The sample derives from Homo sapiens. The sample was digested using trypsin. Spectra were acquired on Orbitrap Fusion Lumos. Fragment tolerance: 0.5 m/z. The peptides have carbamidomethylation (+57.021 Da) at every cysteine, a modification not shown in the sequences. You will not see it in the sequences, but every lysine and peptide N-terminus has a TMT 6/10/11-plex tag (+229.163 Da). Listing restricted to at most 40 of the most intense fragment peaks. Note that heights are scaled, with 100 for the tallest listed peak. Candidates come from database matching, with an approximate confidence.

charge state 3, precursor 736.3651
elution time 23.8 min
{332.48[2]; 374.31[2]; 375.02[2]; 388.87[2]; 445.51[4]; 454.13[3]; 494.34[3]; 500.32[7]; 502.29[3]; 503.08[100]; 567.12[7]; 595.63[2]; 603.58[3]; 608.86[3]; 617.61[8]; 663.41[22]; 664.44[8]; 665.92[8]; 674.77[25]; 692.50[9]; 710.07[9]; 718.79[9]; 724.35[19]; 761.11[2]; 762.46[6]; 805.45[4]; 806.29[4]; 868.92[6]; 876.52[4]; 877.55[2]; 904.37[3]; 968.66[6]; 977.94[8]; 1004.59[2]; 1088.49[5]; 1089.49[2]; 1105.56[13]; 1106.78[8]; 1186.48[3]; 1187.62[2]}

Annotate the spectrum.
374.31 is y3, 445.51 is b5 2+, 503.08 is b6 2+, 617.61 is b8 2+, 663.41 is b3 or y6-H3PO4, 674.77 is b9 2+, 724.35 is b10 2+ or y13-H3PO4 2+, 761.11 is y6, 762.46 is y7-H3PO4, 868.92 is b13-H3PO4 2+, 876.52 is y8-H3PO4, 877.55 is y8-H3PO4 13C, 1004.59 is b6, 1105.56 is y10-H3PO4, 1186.48 is y10-NH3, 1187.62 is y10-NH3 13C

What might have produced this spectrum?
RNYILDQTNVYGS[Phospho]AQR (very strong)

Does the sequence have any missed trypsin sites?
1 (after R1).

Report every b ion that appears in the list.
b5, b6, b8 and b9.

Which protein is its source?
Heterogeneous nuclear ribonucleoprotein U-like protein 1 (HNRNPUL1, Q9BUJ2), residues 500 to 515.